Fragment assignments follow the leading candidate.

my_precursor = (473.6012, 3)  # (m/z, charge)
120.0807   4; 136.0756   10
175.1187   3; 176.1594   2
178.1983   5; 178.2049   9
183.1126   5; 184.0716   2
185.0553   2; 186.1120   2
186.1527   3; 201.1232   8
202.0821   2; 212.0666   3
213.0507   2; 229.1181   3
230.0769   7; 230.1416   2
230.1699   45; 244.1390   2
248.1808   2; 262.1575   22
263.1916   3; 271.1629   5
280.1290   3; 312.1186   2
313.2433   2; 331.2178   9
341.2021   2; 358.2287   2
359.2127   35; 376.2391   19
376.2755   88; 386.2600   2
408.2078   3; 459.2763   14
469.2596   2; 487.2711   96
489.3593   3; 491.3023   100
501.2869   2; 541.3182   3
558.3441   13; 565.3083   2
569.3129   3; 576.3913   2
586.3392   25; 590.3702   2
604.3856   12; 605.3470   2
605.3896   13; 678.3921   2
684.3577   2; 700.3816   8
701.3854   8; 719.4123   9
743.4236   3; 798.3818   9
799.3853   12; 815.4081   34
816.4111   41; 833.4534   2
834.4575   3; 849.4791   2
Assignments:
376.2755  y1
491.3023  y2
604.3856  y3
719.4123  y4
833.4534  y5
359.2127  b1
487.2711  b2
586.3392  b3
700.3816  b4
815.4081  b5
469.2596  b2-H2O
569.3129  b3-NH3
798.3818  b5-NH3
331.2178  a1
459.2763  a2
558.3441  a3
201.1232  int DL-CO
202.0821  int ND-CO
229.1181  int DL
230.0769  int ND
230.1699  cleaved tag
Proposed peptide: (+229.16)-EQVNDLDK(+229.16)
Estimated confidence: 0.99
Formula: C55[13C]8H105N13[15N]2O21
Precursor mass error: -0.1 ppm
Explained intensity: 70%
From protein: Melanoma inhibitory activity protein 2 (Mia2, Q91ZV0)
Position in protein: 831-838
Taxon: Mus musculus
Observed mass: 1417.782 Da
Order not fixed by the main ion series: none

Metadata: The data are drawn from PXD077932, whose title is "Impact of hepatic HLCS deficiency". The specimen is from Mus musculus. Recorded for this sample: run type: fraction series; material: liver; genotype: Hlcs floxed; time: 24 h fasted; tmt mix: eGFP-injected control and iCre-injected Hlcs liver knockout; fraction: 24. Digested with trypsin. Fragmentation: HCD; instrument: Orbitrap Fusion Lumos.